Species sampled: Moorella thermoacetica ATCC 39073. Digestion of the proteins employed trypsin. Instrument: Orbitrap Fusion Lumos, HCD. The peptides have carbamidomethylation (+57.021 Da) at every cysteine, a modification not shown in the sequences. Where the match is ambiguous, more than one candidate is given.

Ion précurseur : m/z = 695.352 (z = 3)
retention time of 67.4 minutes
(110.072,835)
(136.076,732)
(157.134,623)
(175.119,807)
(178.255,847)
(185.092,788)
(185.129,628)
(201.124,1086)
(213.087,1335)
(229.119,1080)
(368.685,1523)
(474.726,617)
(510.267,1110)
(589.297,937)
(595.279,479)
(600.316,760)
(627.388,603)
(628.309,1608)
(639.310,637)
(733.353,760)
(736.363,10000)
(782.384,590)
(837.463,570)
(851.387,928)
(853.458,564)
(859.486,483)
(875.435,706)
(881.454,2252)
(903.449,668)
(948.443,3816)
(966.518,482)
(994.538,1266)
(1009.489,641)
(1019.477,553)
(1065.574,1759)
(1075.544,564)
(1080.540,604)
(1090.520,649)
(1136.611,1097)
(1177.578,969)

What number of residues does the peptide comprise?
19 residues long.

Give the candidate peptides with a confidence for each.
VEVYHPGVIAAPDPETFSR
Confidence: 0.99

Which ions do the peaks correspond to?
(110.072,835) immonium H
(136.076,732) immonium Y
(157.134,623) int. IA-CO
(175.119,807) y1
(178.255,847) n/a
(185.092,788) int. PD-CO
(185.129,628) int. IA
(201.124,1086) a2
(213.087,1335) int. PD
(229.119,1080) b2
(368.685,1523) y6^2
(474.726,617) y8^2
(510.267,1110) y4
(589.297,937) n/a
(595.279,479) n/a
(600.316,760) a5
(627.388,603) n/a
(628.309,1608) b5
(639.310,637) y5
(733.353,760) n/a
(736.363,10000) y6
(782.384,590) b7
(837.463,570) n/a
(851.387,928) y7
(853.458,564) a8
(859.486,483) n/a
(875.435,706) n/a
(881.454,2252) b8
(903.449,668) n/a
(948.443,3816) y8
(966.518,482) n/a
(994.538,1266) b9
(1009.489,641) n/a
(1019.477,553) y9
(1065.574,1759) b10
(1075.544,564) n/a
(1080.540,604) n/a
(1090.520,649) y10
(1136.611,1097) b11
(1177.578,969) n/a